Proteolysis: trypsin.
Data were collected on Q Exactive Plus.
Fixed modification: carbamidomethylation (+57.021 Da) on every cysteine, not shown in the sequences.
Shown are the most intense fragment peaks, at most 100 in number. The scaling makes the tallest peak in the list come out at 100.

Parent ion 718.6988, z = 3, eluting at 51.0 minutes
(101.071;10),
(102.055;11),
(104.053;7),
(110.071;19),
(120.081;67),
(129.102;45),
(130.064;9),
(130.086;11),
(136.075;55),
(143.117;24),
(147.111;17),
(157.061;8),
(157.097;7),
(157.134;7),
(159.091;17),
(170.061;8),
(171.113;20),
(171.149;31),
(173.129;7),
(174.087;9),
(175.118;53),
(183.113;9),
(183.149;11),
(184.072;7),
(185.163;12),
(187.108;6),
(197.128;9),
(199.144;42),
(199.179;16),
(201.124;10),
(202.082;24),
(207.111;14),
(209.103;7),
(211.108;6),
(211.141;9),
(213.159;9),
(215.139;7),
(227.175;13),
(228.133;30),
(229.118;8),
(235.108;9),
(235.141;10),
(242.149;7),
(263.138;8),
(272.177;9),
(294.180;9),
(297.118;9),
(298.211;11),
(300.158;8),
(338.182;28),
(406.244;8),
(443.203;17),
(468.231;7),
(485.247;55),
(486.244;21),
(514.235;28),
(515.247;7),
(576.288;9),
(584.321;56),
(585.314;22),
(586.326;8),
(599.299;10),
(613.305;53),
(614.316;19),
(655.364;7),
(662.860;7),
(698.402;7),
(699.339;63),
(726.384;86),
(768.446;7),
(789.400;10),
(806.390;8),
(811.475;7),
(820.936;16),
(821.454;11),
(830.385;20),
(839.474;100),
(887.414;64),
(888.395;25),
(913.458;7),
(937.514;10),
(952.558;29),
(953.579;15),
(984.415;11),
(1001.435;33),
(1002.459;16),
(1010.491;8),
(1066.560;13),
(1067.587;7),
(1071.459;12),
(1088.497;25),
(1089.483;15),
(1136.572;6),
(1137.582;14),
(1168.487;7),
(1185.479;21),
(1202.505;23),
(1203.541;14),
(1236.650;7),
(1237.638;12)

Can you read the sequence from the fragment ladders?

The precursor, m/z 718.6988 with charge state 3+, has neutral mass 2153.075 Da.

y-ion series, C-terminus onward, starting at 19.018 (water plus a proton):
y1 175.118: +156.100 = R
y2 338.182: +163.064 = Y
y3 485.247: +147.065 = F
y4 584.321: +99.074 = V
y5 699.339: +115.018 = D
y6 830.385: +131.046 = M
y7 887.414: +57.029 = G
y9 1088.497: +201.083 = a gap, perhaps N + S
Spacing between the final y ion and MH+: 1065.58 = an unread stretch

b series, read from the N-terminus, beginning at a proton (1.007):
b2 235.108: +234.101 = a gap, perhaps A + Y, or F + S, or H + P
b4 443.203: +208.095 = a gap, perhaps A + H
b5 514.235: +71.032 = A
b6 613.305: +99.070 = V
b7 726.384: +113.079 = L/I
b8 839.474: +113.090 = L/I
b9 952.558: +113.084 = L/I

b 952.558 plus y 1088.497 differs from the neutral mass plus two protons by 114.03 = N

Sequence with mass gaps: <gap 234.101><gap 208.095>AVLLLN<gap 201.083>GMDVFYR. Read L as L or I.

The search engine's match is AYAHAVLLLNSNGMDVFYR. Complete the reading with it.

234.101: AY, 234.100 by calculation
208.095: AH, 208.096 by calculation
201.083: SN, 201.075 by calculation
Whole peptide: calculated 2153.073 Da, measured 2153.075.

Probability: 0.99
Annotation:
839.474  b8
726.384  b7
120.081  imm F
887.414  y7
699.339  y5
584.321  y4
136.075  imm Y
485.247  y3
175.118  y1
613.305  b6
1001.435  y8
228.133  internal LN
952.558  b9
514.235  b5
338.182  y2
1088.497  y9
202.082  internal NS
143.117  internal AV-CO
1202.505  y10
585.314  a6
486.244  a5
1185.479  y10-NH3
171.113  internal AV
830.385  y6
110.071  imm H
443.203  b4
820.936  y14++
199.179  internal LL-CO
207.111  a2
227.175  internal LL
185.163  internal VL-CO
1071.459  y9-NH3
821.454  b8-H2O
984.415  y8-NH3
174.087  internal NS-CO
235.108  b2
213.159  internal VL
209.103  internal AH
811.475  a8
184.072  internal NS-H2O
662.860  b13++
104.053  imm M
468.231  y3-NH3